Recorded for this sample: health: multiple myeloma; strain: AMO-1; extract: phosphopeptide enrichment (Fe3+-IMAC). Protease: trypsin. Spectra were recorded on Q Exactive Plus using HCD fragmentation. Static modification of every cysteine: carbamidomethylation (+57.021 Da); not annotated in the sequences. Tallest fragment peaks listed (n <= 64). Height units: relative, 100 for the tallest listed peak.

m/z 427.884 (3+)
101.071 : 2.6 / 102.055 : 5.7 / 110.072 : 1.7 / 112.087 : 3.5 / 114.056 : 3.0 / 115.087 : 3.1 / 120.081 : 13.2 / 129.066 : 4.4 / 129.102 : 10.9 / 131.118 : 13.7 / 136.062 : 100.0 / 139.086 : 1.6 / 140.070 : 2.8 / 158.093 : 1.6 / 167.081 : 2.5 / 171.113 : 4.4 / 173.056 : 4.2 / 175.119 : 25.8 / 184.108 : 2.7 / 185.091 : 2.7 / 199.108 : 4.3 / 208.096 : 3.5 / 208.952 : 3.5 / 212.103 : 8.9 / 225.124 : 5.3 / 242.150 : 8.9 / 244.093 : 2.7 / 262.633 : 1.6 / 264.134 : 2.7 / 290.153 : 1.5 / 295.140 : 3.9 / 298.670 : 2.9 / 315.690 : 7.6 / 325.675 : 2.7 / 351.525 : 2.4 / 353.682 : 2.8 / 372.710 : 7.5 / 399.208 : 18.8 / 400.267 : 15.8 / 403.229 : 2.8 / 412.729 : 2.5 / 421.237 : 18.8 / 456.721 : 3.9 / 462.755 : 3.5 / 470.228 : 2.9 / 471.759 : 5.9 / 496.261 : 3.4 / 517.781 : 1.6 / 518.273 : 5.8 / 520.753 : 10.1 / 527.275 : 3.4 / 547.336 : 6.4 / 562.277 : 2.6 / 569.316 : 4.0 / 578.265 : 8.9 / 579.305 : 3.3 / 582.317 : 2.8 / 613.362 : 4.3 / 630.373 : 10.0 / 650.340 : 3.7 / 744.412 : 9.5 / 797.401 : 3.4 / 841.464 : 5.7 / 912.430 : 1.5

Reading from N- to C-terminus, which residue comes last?
Arginine, R.

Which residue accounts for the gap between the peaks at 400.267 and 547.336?
That is a gap of 147.069, so it matches phenylalanine (F) (residue mass 147.068).

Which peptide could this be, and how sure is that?
LQTPNT(ph)FPKR, very strong, 99%

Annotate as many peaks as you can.
y1 (175.119) | y3 (400.267) | y4 (547.336) | y7^2+ (470.228) | y8^2+ (520.753) | b2 (242.150) | y1-17 (158.093) | y5-98 (630.373) | y5-98^2+ (315.690) | y6-98 (744.412) | y6-98^2+ (372.710) | y7-98 (841.464) | y7-98^2+ (421.237) | y8-98^2+ (471.759) | b2-17 (225.124) | imm(Q) (101.071) | imm(R-17) (112.087) | imm(F) (120.081)

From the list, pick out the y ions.
y1, y3, y4, y7 and y8.

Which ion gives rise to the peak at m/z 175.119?
Ion y1 is the peak at m/z 175.119: the last residue (R), charge 1+.

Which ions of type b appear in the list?
b2.

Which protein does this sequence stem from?
Nucleolar and coiled-body phosphoprotein 1 (NOLC1, Q14978), residues 605 to 614.